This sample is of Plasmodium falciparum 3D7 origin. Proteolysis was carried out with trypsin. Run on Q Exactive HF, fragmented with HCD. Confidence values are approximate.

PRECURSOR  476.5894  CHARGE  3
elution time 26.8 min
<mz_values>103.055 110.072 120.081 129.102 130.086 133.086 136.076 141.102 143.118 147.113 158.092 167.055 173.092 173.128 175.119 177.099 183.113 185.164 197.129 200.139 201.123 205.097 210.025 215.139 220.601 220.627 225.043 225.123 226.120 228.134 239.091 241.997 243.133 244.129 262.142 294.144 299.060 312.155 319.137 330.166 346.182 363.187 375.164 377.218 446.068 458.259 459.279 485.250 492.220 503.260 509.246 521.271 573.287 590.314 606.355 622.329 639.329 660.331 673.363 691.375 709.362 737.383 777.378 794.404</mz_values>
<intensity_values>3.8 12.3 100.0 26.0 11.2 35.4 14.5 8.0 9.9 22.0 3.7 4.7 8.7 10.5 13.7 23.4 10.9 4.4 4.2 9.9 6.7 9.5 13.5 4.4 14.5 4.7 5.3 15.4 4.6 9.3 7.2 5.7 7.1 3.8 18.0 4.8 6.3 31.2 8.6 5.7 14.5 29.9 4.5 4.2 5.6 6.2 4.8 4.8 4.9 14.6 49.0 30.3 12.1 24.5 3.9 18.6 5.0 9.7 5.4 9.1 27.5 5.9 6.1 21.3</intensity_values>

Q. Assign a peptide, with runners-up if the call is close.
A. KTFSGIGFNLTDK - 0.99

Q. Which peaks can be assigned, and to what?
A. 120.081 (Imm-F), 312.155 (int(LTD-H2O)), 521.271 (b5+), 363.187 (y3+), 129.102 (y1-H2O+), 590.314 (y5+), 147.113 (y1+), 794.404 (y7+), 262.142 (y2+), 503.260 (b5-H2O+), 573.287 (y5-NH3+), 130.086 (y1-NH3+), 228.134 (int(GIG)), 691.375 (b7+), 173.092 (y3-H2O++), 319.137 (int(GFN)), 458.259 (y4-H2O+), 777.378 (y7-NH3+), 737.383 (y6+), 330.166 (int(LTD)), 673.363 (b7-H2O+), 377.218 (b3+), 244.129 (y2-H2O+)

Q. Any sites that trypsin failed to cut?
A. Cleavage was missed after K1, for a total of 1.

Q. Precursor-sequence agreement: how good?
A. Using the theoretical m/z of 476.5892, one obtains an error of +0.5 ppm.